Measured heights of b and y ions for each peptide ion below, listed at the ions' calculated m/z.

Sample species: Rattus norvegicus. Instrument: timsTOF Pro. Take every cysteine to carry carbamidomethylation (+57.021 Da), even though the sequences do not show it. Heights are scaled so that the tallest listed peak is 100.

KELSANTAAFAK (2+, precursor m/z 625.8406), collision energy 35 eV
258.145 58 b2
507.293 100 y5
608.340 59 y6
722.383 71 y7
744.389 32 b7
793.420 74 y8
815.426 23 b8
880.452 71 y9
886.463 33 b9
993.536 59 y10
1033.531 11 b10
1104.568 43 b11
1122.579 33 y11

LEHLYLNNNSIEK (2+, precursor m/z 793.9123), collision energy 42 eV
243.134 22 b2
276.155 22 y2
380.193 100 b3
389.239 9 y3
476.271 24 y4
493.277 44 b4
590.314 19 y5
656.340 21 b5
704.357 23 y6
769.424 28 b6
818.400 41 y7
883.467 13 b7
931.484 31 y8
997.510 19 b8
1094.548 24 y9
1111.553 12 b9
1198.585 23 b10
1207.632 38 y10
1311.669 12 b11
1344.691 7 y11

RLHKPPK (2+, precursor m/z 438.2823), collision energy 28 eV
244.166 25 y2
341.218 33 y3
407.251 39 b3
469.313 2 y4
535.346 100 b4
632.399 13 b5

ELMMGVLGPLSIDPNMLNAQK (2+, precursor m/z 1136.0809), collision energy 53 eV
374.174 75 b3
562.236 45 b5
573.336 42 y5
661.305 35 b6
774.389 100 b7
831.410 79 b8
915.472 41 y8
928.463 35 b9
1030.499 62 y9
1128.579 75 b11
1143.583 25 y10
1230.615 35 y11
1440.752 37 y13
1497.773 12 y14

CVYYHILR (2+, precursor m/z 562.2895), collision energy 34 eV
260.106 33 b2
288.203 21 y2
401.287 14 y3
423.170 18 b3
538.346 60 y4
701.409 82 y5
723.292 19 b5
836.376 27 b6
864.473 100 y6
963.541 23 y7

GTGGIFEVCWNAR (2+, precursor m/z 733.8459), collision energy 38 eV
273.119 71 b4
360.199 54 y3
386.203 82 b5
546.278 82 y4
706.309 100 y5
805.377 74 y6
934.420 89 y7
1081.488 48 y8
1251.594 42 y10

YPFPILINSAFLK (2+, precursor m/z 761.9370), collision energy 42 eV
261.123 89 b2
408.192 21 b3
565.334 61 y5
679.377 30 y6
792.461 38 y7
905.545 32 y8
1018.630 20 y9
1115.682 100 y10

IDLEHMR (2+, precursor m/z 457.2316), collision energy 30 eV
229.118 40 b2
443.218 65 y3
572.261 100 y4
608.304 34 b5
685.345 27 y5
739.344 61 b6
800.372 58 y6

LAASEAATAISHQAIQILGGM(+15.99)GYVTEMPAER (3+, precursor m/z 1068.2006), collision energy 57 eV
304.162 49 y2
343.198 41 b4
472.240 48 b5
472.251 100 y4
543.277 38 b6
614.314 33 b7
626.320 34 b13 2+
650.289 65 y11 2+
661.839 82 b14 2+
715.362 62 b8
718.381 28 b15 2+
782.410 56 b16 2+
786.399 47 b9
838.952 35 b17 2+
895.494 53 b18 2+
899.483 14 b10
932.451 22 y8
952.515 14 b20 2+
986.515 35 b11
1123.574 59 b12
1209.101 7 y22 2+
1251.633 17 b13
1295.144 36 y24 2+
1299.571 28 y11
1322.670 17 b14
1356.592 28 y12
1413.614 38 y13
1435.754 25 b15
1526.698 14 y14
1563.812 24 b16